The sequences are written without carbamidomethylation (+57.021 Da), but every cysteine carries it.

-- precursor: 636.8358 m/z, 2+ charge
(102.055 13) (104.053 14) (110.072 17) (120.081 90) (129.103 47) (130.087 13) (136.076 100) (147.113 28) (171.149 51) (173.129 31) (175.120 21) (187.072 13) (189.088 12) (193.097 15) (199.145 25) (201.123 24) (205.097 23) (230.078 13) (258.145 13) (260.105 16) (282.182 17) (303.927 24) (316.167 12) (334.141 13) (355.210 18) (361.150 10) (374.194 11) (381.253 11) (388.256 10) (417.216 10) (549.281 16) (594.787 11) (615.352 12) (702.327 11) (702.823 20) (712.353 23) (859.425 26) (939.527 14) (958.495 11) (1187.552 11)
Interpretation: FGEYQFLLQK, probability 90%
Formula: C62H89N13O16; Error: +1.6 ppm; Matched intensity: 42%; Taxon: Mus musculus; Observed mass: 1271.657 Da
Fragment matches: 102.055 [immonium E]; 120.081 [immonium F]; 129.103 [y1-H2O]; 130.087 [y1-NH3]; 136.076 [immonium Y]; 147.113 [y1]; 205.097 [b2]; 258.145 [y2-NH3]; 334.141 [b3]; 388.256 [y3]; 939.527 [y7]

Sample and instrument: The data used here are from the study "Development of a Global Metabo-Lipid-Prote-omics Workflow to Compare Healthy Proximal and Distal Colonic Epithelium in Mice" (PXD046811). Derived from Mus musculus. Conditions of this sample: genotype: wild type; health: healthy. The peptides result from digestion with trypsin. Peptides were fragmented with HCD and the spectra were recorded on Q Exactive HF-X.